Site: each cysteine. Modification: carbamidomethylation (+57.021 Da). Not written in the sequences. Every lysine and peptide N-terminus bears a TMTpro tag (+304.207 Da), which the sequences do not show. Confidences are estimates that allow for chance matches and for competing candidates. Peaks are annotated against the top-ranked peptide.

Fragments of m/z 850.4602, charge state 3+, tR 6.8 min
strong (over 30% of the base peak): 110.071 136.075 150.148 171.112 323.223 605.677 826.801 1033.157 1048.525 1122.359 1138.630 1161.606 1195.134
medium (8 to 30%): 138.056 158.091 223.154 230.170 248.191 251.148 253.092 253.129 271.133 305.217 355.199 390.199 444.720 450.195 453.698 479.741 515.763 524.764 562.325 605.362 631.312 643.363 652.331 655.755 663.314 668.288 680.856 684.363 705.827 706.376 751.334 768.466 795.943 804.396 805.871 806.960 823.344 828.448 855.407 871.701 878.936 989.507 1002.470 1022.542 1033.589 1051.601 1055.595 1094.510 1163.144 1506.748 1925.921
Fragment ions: 1051.601 = y6, 1138.630 = y7 +S, 562.325 = b2 +QE, 1048.525 = b7, 1161.606 = b8 +I, 706.376 = b10^2 +HI, 1033.589 = y6-H2O, 110.071 = imm. H, 305.217 = cleaved tag
Assignment: QEEQSAAIHISETLEQK, 35%
Measured neutral mass: 2548.359 Da

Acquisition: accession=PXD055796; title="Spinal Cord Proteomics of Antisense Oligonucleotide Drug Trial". organism=Homo sapiens. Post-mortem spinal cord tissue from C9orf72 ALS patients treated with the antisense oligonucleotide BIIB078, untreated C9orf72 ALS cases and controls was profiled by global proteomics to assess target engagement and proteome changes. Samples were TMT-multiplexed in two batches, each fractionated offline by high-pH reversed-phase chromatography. Sample conditions: run type: fraction series; material: spinal cord tissue; extract: high-pH reversed-phase peptide fraction; fraction: 54. Protease used: trypsin. Run on Orbitrap Astral, fragmented with HCD.